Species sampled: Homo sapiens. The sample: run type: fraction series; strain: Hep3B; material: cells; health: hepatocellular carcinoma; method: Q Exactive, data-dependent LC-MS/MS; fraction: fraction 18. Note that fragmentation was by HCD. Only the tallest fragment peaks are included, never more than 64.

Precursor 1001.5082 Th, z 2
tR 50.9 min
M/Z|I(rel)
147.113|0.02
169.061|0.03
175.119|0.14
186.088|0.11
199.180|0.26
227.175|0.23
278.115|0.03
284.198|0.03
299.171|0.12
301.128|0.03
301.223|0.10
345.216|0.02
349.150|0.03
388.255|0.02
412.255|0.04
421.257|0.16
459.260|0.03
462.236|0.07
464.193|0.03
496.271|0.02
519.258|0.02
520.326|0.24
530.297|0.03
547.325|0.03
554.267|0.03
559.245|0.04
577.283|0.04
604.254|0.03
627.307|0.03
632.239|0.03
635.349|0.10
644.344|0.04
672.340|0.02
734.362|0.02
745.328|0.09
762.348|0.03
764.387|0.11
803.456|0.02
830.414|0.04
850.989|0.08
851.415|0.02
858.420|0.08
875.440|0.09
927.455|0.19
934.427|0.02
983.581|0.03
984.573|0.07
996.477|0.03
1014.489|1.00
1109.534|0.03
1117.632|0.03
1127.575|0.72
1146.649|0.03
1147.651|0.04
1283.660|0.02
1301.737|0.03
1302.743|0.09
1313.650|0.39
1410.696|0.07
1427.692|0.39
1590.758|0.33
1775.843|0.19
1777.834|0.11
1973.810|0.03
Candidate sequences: {"ILGQYNWLSYEDVFVR": "confident, 99%"}
Mods: none
Chemical formula: C95H136N22O26
Calculated mass: 2000.9996 Da
Mass error: +1.1 ppm
Intensity explained: 78%
Protein: Fatty acid CoA ligase Acsl3 (ACSL3, O95573)
Observed mass: 2001.002 Da
Stretches of unproven order: F14-V15
Ion assignments: y1 at 175.119 | int(GQ) at 186.088 | a2 at 199.180 | b2 at 227.175 | int(YN) at 278.115 | b3 at 284.198 | int(LGQ) at 299.171 | int(NW) at 301.128 | int(GQY) at 349.150 | b4 at 412.255 | y3 at 421.257 | int(LGQY) at 462.236 | int(YNW) at 464.193 | y4 at 520.326 | y5 at 635.349 | b6-NH3 at 672.340 | y6 at 764.387 | b7-NH3 at 858.420 | b7 at 875.440 | y7 at 927.455 | y8-H2O at 996.477 | y8 at 1014.489 | y9 at 1127.575 | y10 at 1313.650 | y11 at 1427.692 | y12 at 1590.758 | y14 at 1775.843